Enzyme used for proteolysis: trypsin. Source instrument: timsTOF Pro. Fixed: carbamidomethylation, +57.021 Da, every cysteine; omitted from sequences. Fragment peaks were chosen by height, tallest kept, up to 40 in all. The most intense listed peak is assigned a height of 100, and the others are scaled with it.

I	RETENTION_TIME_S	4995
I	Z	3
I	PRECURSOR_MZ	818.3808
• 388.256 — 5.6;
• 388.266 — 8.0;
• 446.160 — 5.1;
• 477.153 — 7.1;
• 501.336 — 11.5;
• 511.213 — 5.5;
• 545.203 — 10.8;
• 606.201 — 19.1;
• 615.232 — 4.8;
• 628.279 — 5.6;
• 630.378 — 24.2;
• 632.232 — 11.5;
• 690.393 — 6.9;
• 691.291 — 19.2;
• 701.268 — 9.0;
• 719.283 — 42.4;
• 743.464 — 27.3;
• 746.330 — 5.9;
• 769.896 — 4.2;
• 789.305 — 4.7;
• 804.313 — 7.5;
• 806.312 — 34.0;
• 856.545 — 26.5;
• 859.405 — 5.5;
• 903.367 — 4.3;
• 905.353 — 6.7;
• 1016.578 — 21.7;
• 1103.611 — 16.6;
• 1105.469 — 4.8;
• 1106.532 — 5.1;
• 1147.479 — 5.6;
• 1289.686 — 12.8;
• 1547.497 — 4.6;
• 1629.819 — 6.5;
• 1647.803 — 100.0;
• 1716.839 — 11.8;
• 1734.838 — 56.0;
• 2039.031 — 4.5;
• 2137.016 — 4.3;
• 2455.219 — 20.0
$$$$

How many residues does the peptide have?
Peptide length = 21 residues.

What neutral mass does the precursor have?
2452.121 Da. Working: subtract the proton mass 1.00728 from the m/z, then multiply by 3.

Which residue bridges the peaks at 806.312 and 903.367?
The residue matching the gap of 97.055 is proline (P), residue mass 97.053.

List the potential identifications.
GCVCEISPCTGESCLIEILQK
Reliability: almost certain, 99%

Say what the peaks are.
- y3, 388.256
- y4, 501.336
- y5, 630.378
- y6, 743.464
- y7, 856.545
- y8, 1016.578
- y9, 1103.611
- y11, 1289.686
- y14, 1647.803
- y15, 1734.838
- y18, 2137.016
- b4, 477.153
- b5, 606.201
- b6, 719.283
- b7, 806.312
- b8, 903.367
- y14-18, 1629.819
- y15-18, 1716.839
- y15-17^2, 859.405
- b6-18, 701.268
- a6, 691.291
- int. PCTGE, 545.203
- int. PCTGES, 632.232

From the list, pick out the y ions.
y3, y4, y5, y6, y7, y8, y9, y11, y14, y15 and y18.